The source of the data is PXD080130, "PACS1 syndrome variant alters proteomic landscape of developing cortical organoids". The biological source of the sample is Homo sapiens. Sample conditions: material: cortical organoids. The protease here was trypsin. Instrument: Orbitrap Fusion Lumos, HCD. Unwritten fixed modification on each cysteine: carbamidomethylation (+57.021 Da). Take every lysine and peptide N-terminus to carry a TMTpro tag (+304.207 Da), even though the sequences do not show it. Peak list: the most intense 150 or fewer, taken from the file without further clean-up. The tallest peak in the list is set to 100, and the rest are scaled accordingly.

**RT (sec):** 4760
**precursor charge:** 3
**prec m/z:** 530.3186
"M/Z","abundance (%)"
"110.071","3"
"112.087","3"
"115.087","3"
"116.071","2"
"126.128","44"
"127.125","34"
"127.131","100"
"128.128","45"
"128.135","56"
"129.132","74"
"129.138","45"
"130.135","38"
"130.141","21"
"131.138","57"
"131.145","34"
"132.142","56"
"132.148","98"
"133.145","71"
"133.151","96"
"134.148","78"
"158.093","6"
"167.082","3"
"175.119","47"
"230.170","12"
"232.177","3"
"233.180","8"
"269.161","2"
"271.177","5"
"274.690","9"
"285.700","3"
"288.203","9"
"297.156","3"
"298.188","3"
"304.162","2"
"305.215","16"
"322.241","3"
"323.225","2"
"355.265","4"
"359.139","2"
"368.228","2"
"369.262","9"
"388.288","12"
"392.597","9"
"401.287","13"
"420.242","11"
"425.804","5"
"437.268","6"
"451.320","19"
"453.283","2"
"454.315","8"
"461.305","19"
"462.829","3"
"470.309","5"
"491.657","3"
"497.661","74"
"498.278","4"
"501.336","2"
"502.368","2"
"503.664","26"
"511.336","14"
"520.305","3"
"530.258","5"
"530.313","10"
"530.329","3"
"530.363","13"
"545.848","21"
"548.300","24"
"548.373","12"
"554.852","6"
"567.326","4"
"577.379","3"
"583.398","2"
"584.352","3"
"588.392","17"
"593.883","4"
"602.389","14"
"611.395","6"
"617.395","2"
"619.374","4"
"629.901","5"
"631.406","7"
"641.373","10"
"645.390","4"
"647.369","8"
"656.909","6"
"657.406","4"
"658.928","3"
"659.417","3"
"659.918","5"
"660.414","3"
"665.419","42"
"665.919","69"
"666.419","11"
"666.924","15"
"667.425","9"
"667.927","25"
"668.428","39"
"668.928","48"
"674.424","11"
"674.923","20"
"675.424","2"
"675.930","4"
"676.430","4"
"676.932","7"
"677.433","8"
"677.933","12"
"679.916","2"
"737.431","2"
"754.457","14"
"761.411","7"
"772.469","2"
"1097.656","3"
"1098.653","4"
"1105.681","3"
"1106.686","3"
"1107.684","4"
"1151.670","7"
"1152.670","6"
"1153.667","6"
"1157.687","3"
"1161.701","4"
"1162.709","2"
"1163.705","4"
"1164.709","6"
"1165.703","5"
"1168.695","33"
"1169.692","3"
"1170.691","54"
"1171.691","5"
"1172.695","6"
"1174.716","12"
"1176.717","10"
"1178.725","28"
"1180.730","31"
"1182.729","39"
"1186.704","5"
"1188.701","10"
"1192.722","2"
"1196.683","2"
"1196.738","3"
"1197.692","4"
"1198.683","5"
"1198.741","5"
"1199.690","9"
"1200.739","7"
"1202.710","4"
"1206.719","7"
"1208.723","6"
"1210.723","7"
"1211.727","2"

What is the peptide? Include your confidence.
KLGNS[Phospho]LLR
Posterior probability: 99%

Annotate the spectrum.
[(112.087, "immonium R-17"), (126.128, "reporter"), (127.125, "reporter"), (127.131, "reporter"), (128.128, "reporter"), (128.135, "reporter"), (129.132, "reporter"), (129.138, "reporter"), (130.135, "reporter"), (130.141, "reporter"), (131.138, "reporter"), (131.145, "reporter"), (132.142, "reporter"), (132.148, "reporter"), (133.145, "reporter"), (133.151, "reporter"), (134.148, "reporter"), (158.093, "y1-17"), (175.119, "y1"), (271.177, "y2-17"), (288.203, "y2"), (305.215, "tag ion"), (369.262, "b1^2"), (401.287, "y3"), (425.804, "b2^2"), (454.315, "b3^2"), (470.309, "y4-98"), (497.661, "parent-98^3"), (511.336, "b4^2"), (545.848, "b5-98^2"), (584.352, "y5-98"), (602.389, "b6-98^2"), (641.373, "y6-98"), (658.928, "b7-98^2"), (754.457, "y7-98")]

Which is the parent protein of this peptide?
Nuclear mitotic apparatus protein 1 (NUMA1, Q14980), residues 2058 to 2065.

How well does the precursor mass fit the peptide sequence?
Calculated m/z: 530.3192; error: -1.2 ppm.

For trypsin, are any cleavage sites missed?
1, C-terminal to K1.

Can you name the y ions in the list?
y1, y2 and y3.